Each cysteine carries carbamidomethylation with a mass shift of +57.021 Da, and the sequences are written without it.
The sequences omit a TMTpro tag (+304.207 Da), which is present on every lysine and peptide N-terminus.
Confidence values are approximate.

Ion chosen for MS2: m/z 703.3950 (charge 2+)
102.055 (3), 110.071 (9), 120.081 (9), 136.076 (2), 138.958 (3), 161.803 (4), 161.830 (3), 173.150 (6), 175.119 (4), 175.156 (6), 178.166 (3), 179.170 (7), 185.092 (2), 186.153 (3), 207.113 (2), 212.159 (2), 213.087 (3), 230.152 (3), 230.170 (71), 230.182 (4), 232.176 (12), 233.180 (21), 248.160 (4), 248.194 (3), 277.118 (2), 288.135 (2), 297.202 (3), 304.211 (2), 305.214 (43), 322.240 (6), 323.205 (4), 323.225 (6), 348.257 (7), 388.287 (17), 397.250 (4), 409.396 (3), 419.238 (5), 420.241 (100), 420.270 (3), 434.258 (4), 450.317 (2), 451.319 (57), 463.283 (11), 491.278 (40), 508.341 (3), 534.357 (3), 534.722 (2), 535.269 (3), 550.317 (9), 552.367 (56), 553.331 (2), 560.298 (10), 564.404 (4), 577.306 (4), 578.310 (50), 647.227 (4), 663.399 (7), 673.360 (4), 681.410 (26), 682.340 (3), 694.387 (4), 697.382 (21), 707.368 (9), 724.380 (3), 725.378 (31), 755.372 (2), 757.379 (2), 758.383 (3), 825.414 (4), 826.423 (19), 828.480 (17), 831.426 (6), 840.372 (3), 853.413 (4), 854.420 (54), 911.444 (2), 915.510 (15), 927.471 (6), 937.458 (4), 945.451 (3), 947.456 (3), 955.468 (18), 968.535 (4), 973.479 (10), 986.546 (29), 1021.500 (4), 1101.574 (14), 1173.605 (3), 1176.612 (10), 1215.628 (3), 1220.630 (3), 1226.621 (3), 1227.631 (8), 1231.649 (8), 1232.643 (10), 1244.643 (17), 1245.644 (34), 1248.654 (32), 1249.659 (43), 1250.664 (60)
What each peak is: 451.319 is y1 +K | 552.367 is y2 +T | 681.410 is y3 +E | 828.480 is y4 +F | 915.510 is y5 +S | 986.546 is y6 +A | 420.241 is b1 +D | 491.278 is b2 +A | 578.310 is b3 +S | 725.378 is b4 +F | 854.420 is b5 +E | 955.468 is b6 +T | 534.357 is y2-H2O | 663.399 is y3-H2O | 968.535 is y6-H2O | 560.298 is b3-H2O | 707.368 is b4-H2O | 937.458 is b6-H2O | 463.283 is a2 | 550.317 is a3 | 697.382 is a4 | 826.423 is a5 | 927.471 is a6 | 694.387 is p-H2O(2+) | 277.118 is int FE | 102.055 is imm(E) | 120.081 is imm(F) | 305.214 is tag ion
Sequence: DASFETK
Confidence in the match: 99%
Other candidates: -
Modifications: only the fixed ones
Formula: C50[13C]14H102N10[15N]4O20
Calculated monoisotopic mass: 1404.7746 Da
Intensity explained: 53%
Backbone bonds with an ion: 6 of 6
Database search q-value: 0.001
Protein: Destrin (DSTN, P60981)
Location: 86-92
Observed mass: 1404.775 Da
Specificity: one end was not made by the enzyme

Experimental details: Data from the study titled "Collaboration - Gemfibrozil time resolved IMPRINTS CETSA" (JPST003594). Source species: Homo sapiens. Conditions of this sample: strain: PC3; fraction: 7. The proteins underwent trypsin digestion. Setup: Q Exactive, HCD.